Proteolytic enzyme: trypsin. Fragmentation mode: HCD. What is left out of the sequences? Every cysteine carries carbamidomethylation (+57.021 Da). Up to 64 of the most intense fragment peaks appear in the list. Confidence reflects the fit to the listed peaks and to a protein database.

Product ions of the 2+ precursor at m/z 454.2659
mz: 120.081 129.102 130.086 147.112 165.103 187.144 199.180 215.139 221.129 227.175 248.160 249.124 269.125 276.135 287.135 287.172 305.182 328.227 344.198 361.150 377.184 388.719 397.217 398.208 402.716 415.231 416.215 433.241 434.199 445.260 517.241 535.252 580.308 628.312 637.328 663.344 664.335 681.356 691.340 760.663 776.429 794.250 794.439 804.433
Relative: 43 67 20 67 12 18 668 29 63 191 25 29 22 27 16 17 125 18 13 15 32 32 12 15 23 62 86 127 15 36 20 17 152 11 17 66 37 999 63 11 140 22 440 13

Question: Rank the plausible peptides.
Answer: ILTFQGTK
Confidence in the match: 0.99

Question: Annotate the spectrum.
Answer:
120.081  Imm-F
129.102  y1-H2O
130.086  y1-NH3
147.112  y1
187.144  int. LT-CO
199.180  a2
215.139  int. LT
221.129  int. TF-CO
227.175  b2
248.160  y2
249.124  int. TF
269.125  int. QGT-H2O
276.135  int. FQ
287.135  int. QGT
287.172  y3-H2O
305.182  y3
377.184  int. TFQ
388.719  y7-H2O 2+
415.231  y4-H2O
416.215  y4-NH3
433.241  y4
445.260  precursor-H2O 2+
580.308  y5
663.344  y6-H2O
664.335  y6-NH3
681.356  y6
776.429  y7-H2O
794.439  y7

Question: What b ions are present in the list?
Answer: b2.

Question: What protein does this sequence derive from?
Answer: Neuronal cell adhesion molecule (Nrcam, Q810U4, Mus musculus), residues 897 to 904.